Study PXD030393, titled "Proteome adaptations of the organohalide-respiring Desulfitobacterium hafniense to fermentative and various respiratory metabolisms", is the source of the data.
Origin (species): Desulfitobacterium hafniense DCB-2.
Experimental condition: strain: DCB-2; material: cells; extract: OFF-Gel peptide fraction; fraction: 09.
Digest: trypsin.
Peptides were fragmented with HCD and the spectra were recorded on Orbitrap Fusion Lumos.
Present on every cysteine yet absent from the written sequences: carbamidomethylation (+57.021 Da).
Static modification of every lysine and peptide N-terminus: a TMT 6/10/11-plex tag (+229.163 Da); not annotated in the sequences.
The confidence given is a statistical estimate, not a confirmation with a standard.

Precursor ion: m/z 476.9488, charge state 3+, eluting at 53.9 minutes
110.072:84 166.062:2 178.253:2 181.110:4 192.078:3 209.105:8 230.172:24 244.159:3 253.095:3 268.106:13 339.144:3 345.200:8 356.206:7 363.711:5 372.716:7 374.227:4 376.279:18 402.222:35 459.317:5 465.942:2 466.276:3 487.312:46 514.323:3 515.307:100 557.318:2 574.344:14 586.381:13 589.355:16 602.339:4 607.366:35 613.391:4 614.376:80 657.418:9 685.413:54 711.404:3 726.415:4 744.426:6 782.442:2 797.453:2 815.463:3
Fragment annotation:
- 376.28: y1 +K
- 744.43: y4 +H[Oxidation]NT
- 372.72: y4++
- 815.46: y5 +A
- 345.20: b1 +D
- 402.22: b2 +G
- 515.31: b3 +I
- 614.38: b4 +V
- 685.41: b5 +A
- 459.32: y2-H2O
- 574.34: y3-NH3
- 726.42: y4-H2O
- 363.71: y4-H2O++
- 797.45: y5-H2O
- 374.23: a2
- 487.31: a3
- 586.38: a4
- 657.42: a5
- 268.11: int H[Oxidation]N
- 339.14: int AH[Oxidation]N
- 110.07: imm H
- 230.17: cleaved tag
Sequence: DGIVAH[Oxidation]NTK
Conf.: low